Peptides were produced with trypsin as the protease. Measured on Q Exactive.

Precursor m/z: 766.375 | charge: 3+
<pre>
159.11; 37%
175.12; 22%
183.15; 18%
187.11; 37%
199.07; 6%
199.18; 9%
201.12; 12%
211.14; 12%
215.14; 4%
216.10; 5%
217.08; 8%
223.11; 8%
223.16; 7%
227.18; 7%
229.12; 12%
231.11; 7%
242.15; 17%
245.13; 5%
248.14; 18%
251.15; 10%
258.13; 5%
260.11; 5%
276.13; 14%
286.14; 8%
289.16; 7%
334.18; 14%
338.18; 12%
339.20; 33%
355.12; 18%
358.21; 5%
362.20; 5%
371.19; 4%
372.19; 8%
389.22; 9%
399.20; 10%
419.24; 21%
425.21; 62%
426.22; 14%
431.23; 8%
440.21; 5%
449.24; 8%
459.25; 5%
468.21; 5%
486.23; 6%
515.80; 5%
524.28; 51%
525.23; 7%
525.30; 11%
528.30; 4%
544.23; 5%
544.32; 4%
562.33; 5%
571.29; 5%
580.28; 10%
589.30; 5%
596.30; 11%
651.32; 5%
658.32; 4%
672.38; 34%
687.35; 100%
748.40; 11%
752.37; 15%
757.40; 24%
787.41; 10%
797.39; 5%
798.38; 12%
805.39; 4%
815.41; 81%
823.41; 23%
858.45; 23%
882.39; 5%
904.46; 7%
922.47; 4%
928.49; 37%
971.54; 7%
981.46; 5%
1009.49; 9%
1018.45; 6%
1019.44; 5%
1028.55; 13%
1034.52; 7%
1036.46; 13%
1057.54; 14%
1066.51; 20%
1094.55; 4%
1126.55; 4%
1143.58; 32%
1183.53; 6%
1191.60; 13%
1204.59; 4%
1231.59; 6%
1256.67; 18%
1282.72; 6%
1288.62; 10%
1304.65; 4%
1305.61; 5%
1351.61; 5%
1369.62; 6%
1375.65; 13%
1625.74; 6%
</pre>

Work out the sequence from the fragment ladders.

Neutral precursor mass: 2296.103 Da, from m/z 766.375 at charge 3+.

The y series is read from the C-terminus and starts from water plus a proton (19.018):
y1 175.12: +156.10 = R
y2 338.18: +163.06 = Y
y3 425.21: +87.03 = S
y4 524.28: +99.07 = V
y5 687.35: +163.07 = Y
y6 815.41: +128.06 = Q
y7 928.49: +113.08 = L/I
y8 1057.54: +129.05 = E
y10 1231.59: +174.05 = a gap consistent with S + S
y11 1288.62: +57.03 = G
y12 1375.65: +87.03 = S
y14 1625.74: +250.09 = possibly S + Y (order not shown)
How far from the last y ion to MH+? 671.37 = a gap of unknown composition

b ions in order from the N-terminus, measured from a proton (1.007):
b2 187.11: +186.10 = possibly S + V (order not shown)
b3 334.18: +147.07 = F
b4 431.23: +97.05 = P
b(n) 922.47: +491.24 = a gap of unknown composition
b(n) 1369.62: +447.15 = a gap of unknown composition

The complement of y 1625.74 lies 241.15 from b 431.23: possibly L/I + Q (order not shown)

These singly charged ions give only part of the sequence: [gap 186.10]FP[gap 241.15][gap 250.09]SG[gap 174.05]ELQYVSYR. L is written for L/I.

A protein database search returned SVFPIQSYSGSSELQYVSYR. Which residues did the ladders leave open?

186.10 = SV (calculated 186.100)
241.15 = IQ (calculated 241.143)
250.09 = SY (calculated 250.095)
174.05 = SS (calculated 174.064)
Calculated mass 2296.101 Da; observed 2296.103 Da.

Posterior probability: 99%
Ion assignments: a2 (159.11) | y1 (175.12) | internal-PI-CO (183.15) | b2 (187.11) | internal-SE-H2O (199.07) | internal-PI (211.14) | internal-QS (216.10) | internal-SE (217.08) | internal-IQ (242.15) | internal-FP (245.13) | b3 (334.18) | y2 (338.18) | internal-PIQ (339.20) | internal-FPI (358.21) | internal-ELQ (371.19) | y6-H2O^2 (399.20) | y3 (425.21) | y3 13C (426.22) | b4 (431.23) | y4 (524.28) | internal-PIQSY (589.30) | y5 (687.35) | y6-H2O (797.39) | y6-NH3 (798.38) | y6 (815.41) | b8-H2O (904.46) | b8 (922.47) | y7 (928.49) | y8 (1057.54) | y9-H2O (1126.55) | y10 (1231.59) | y11 (1288.62) | b13-H2O (1351.61) | b13 (1369.62) | y12 (1375.65) | y14 (1625.74)